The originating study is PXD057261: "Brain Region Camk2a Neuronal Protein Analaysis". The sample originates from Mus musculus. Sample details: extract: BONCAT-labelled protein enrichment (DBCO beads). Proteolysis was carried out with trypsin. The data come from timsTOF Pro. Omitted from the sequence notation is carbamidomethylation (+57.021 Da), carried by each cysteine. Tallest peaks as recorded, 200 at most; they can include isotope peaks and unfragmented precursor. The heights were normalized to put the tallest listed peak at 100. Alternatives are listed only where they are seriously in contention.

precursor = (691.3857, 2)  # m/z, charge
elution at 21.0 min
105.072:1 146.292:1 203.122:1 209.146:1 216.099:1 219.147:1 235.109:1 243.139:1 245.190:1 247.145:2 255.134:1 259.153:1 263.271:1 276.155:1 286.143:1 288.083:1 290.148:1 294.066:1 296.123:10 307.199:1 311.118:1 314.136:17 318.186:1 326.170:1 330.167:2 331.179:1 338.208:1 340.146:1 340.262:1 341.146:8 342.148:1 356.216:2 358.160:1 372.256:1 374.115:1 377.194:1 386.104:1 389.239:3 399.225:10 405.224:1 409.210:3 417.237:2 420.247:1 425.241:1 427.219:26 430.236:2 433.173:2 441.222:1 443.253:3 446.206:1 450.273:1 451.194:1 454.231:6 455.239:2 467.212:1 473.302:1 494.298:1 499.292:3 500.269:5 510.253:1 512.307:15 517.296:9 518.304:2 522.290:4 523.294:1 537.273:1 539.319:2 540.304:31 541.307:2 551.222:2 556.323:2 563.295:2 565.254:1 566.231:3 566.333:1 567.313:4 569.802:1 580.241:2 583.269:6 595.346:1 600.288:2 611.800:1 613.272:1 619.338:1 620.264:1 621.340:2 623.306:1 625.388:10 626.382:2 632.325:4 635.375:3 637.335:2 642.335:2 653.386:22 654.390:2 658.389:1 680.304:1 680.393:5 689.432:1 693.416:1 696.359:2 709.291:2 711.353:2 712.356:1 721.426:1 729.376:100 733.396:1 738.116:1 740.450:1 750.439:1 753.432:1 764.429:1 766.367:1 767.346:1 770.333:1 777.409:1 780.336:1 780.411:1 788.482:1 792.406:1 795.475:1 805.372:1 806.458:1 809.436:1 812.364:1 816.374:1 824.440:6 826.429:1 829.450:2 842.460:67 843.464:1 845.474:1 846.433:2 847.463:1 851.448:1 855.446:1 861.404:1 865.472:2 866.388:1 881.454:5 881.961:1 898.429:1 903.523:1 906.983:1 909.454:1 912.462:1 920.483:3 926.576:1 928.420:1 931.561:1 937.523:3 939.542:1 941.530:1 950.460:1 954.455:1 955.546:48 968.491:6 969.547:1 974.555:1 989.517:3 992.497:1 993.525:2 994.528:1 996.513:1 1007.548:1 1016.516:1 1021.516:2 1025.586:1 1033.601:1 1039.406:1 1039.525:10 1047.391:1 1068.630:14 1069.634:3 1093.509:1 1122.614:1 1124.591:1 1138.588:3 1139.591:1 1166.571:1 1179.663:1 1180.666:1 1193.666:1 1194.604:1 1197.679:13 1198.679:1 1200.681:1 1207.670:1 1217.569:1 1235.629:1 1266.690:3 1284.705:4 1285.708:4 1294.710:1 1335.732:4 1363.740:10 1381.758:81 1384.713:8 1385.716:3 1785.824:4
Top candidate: PSELLLPDQIEK
Confidence in the match: 0.99
Alternative assignments: nothing close
Modifications: none | Theoretical neutral mass: 1380.7500 Da | Explained intensity: 73% | Cleavages seen: 10 of 11 | From protein: Oxidation resistance protein 1 (Oxr1, Q4KMM3) | Protein positions: 703-714 | Observed mass: 1380.757 Da | Termini: one end was not made by the enzyme
Peak labels: 729.376 [y6] | 1381.758 [precursor] | 842.460 [y7] | 955.546 [y8] | 540.304 [b5] | 427.219 [b4] | 653.386 [b6] | 314.136 [b3] | 512.307 [a5] | 1068.630 [y9] | 1197.679 [y10] | 625.388 [a6] | 296.123 [b3-18] | 399.225 [a4] | 517.296 [y4] | 341.146 [internal PDQ] | 583.269 [internal PDQIE] | 454.231 [internal LPDQ] | 500.269 [y4-17] | 1284.705 [y11] | 522.290 [b5-18] | 632.325 [y5] | 1285.708 [y11+i] | 389.239 [y3] | 1266.690 [y11-18] | 1069.634 [y9+i] | 409.210 [b4-18] | 443.253 [internal SELL] | 635.375 [b6-18] | 499.292 [y4-18] | 518.304 [y4+i] | 865.472 [b8] | 356.216 [internal ELL] | 993.525 [b9] | 330.167 [internal SEL] | 541.307 [b5+i] | 654.390 [b6+i] | 1198.679 [y10+i] | 843.464 [y7+i] | 994.528 [b9+i] | 523.294 [b5-18+i] | 338.208 [internal ELL-18] | 750.439 [b7] | 342.148 [internal PDQ+i] | 847.463 [b8-18] | 276.155 [y2] | 340.262 [internal LLL] | 286.143 [a3] | 326.170 [internal LPD] | 1179.663 [y10-18]